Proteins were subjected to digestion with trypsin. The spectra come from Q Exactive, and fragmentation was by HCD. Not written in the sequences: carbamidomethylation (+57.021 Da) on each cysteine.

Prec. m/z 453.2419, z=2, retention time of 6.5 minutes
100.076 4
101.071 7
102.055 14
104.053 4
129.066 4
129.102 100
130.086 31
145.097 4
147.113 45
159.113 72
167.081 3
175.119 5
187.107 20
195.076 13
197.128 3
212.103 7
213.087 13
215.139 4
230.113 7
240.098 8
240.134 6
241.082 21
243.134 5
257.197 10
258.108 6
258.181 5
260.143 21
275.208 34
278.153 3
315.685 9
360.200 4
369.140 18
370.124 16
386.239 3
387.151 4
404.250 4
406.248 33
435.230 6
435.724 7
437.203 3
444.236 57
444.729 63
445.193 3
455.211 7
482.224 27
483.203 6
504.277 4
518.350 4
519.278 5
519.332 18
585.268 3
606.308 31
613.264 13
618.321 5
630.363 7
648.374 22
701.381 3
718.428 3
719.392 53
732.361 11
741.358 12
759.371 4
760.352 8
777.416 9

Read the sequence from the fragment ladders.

Precursor neutral mass is 904.469 Da (m/z 453.2419, charge state 2+).

Beginning at water plus a proton (19.018), read the y ions from the C-terminus:
y1 147.113: +128.095 = K
y2 275.208: +128.095 = K
y3 406.248: +131.040 = M
y4 519.332: +113.084 = L/I
y5 648.374: +129.042 = E
y6 777.416: +129.042 = E
How far from the last y ion to MH+? 128.06 = Q

b series from the N-terminal end, starting value H+ (1.007):
b2 258.108: +257.101 = a gap that may be A + W, or C(+57.02) + P, or E + Q (this step gives no order)
b3 387.151: +129.043 = E
b(n) 759.371: +372.220 = a gap, left open
Gap between the last b ion and the whole peptide (MH+, less water): 128.09 = K

Matched peptide: QEEIMKK. Calculated mass: 904.469 Da. Caveat: nothing in these steps tells L from I.

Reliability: high
Ion assignments: 147.113 (y1); 275.208 (y2); 406.248 (y3); 519.332 (y4); 648.374 (y5); 777.416 (y6); 258.108 (b2); 387.151 (b3); 759.371 (b6); 129.102 (y1-H2O); 130.086 (y1-NH3); 257.197 (y2-H2O); 258.181 (y2-NH3); 630.363 (y5-H2O); 315.685 (y5-H2O^2+); 240.098 (b2-H2O); 241.082 (b2-NH3); 369.140 (b3-H2O); 370.124 (b3-NH3); 482.224 (b4-H2O); 483.203 (b4-NH3); 613.264 (b5-H2O); 741.358 (b6-H2O); 101.071 (a1); 230.113 (a2); 444.236 (parent-H2O^2+); 444.729 (parent-NH3^2+); 215.139 (internal EI-CO); 243.134 (internal EI); 260.143 (internal MK); 102.055 (imm. E); 104.053 (imm. M)